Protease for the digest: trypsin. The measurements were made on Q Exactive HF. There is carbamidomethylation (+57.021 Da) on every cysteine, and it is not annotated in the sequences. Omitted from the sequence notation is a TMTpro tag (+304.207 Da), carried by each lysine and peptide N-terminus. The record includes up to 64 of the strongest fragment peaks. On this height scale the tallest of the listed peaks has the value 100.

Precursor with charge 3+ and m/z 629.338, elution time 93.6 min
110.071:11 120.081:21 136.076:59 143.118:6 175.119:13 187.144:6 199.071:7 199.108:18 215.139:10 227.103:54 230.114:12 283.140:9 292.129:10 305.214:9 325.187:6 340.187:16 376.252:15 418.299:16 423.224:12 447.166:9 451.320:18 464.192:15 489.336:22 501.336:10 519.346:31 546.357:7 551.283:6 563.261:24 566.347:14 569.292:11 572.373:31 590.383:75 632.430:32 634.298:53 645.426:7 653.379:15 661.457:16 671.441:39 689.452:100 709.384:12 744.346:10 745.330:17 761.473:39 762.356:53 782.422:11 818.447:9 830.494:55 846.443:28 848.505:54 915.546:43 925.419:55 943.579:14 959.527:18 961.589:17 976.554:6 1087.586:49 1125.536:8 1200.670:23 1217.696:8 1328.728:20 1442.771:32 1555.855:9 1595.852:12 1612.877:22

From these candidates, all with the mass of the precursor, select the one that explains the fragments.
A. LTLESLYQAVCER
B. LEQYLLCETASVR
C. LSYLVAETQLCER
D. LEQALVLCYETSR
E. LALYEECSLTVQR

Candidate A. b and y ions that find a matching peak: 13 for A, 2 for B, 3 for C, 2 for D and 3 for E.

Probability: 99%
Labelled peaks:
mz,ion
136.076,imm Y
925.419,y7
830.494,b5-H2O
848.505,b5
634.298,y5
762.356,y6
761.473,b4
632.430,b3
519.346,b2
563.261,y4
745.330,y6-NH3
961.589,b6
418.299,b1
464.192,y3
943.579,b6-H2O
175.119,y1
501.336,b2-H2O
744.346,y6-H2O
447.166,y3-NH3
305.214,tag ion
1125.536,y9